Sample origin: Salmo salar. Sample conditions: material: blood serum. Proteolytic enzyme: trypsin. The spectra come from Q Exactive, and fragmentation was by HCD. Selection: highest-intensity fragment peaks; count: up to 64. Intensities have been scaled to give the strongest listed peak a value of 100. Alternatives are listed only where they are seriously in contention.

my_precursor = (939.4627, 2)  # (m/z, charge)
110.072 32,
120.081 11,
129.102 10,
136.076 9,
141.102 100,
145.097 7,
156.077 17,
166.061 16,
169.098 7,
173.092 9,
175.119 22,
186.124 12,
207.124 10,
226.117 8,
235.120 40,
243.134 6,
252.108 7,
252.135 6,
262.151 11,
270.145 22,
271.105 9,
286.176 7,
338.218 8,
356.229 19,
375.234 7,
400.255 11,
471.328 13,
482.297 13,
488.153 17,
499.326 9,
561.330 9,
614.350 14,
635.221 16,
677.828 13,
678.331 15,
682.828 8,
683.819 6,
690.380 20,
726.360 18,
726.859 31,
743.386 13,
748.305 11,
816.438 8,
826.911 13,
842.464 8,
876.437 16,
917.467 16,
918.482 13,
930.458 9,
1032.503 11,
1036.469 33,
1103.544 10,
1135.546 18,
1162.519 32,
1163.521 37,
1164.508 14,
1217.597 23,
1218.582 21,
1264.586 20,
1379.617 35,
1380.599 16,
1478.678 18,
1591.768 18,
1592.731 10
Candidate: K[Carbamidomethyl]TLVDEVC[Carbamidomethyl]ADESVLSR
How sure: tentative, 55%
Runners-up: [Carbamidomethyl]-KTLVDEVC[Carbamidomethyl]ADESVLSR (speculative, 35%)
These differ only in where the modification sits.
Observed mass: 1876.911 Da
Matched peaks (best match): 175.119 [y1] | 262.151 [y2] | 270.145 [b2-NH3] | 375.234 [y3] | 400.255 [b3] | 471.328 [a4] | 482.297 [b4-NH3] | 499.326 [b4] | 561.330 [y5] | 614.350 [b5] | 690.380 [y6] | 726.360 [b6-NH3] | 743.386 [b6] | 842.464 [b7] | 876.437 [y8] | 930.458 [precursor-H2O(2+)] | 1036.469 [y9] | 1135.546 [y10] | 1264.586 [y11] | 1379.617 [y12] | 1478.678 [y13] | 1591.768 [y14]